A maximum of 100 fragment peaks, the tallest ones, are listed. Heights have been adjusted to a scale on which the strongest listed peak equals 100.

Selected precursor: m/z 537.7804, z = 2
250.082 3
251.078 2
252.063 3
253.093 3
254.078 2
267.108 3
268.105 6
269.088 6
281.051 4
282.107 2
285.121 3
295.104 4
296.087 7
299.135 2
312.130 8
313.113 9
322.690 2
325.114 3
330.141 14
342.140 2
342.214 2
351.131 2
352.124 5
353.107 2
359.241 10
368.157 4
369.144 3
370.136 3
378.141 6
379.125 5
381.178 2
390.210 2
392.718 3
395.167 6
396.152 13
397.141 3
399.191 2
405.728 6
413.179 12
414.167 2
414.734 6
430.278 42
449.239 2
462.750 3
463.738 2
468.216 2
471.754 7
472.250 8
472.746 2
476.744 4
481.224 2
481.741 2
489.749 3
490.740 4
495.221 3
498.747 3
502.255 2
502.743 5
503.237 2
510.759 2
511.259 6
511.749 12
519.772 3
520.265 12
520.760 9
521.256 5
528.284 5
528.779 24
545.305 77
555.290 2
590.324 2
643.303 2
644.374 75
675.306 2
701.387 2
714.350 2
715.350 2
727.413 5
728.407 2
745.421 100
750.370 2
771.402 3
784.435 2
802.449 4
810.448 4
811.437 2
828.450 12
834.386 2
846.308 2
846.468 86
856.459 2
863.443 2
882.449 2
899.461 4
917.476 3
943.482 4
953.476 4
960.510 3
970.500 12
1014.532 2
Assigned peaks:
745.421,y7
846.468,y8
545.305,y5
644.374,y6
430.278,y4
528.779,parent-H2O(2+)
330.141,b3
413.179,b4-H2O
359.241,y3
313.113,b3-NH3
472.250,y9-NH3(2+)
312.130,b3-H2O
471.754,y9-H2O(2+)
414.734,y8-H2O(2+)
727.413,y7-H2O
528.284,y5-NH3
943.482,y9-NH3
960.510,y9
322.690,y6(2+)
342.214,y3-NH3
Putative peptide: NNTTVDALAR
Estimated probability: 99%
PTMs: none
Molecular formula: C43H75N15O17
Precursor mass error: -0.3 ppm
Intensity explained: 63%
Bonds covered: 7 of 9
From protein: LysM domain protein (MXAN_0563, Q1DEU1)
Precursor neutral mass: 1073.546 Da

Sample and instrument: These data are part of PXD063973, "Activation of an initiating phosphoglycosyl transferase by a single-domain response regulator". Taxon: Myxococcus xanthus DK 1622. Sample details: strain: DK1622 background; material: cells. Proteolysis was carried out with trypsin. The instrument was Orbitrap Exploris 480, and the fragmentation method was HCD.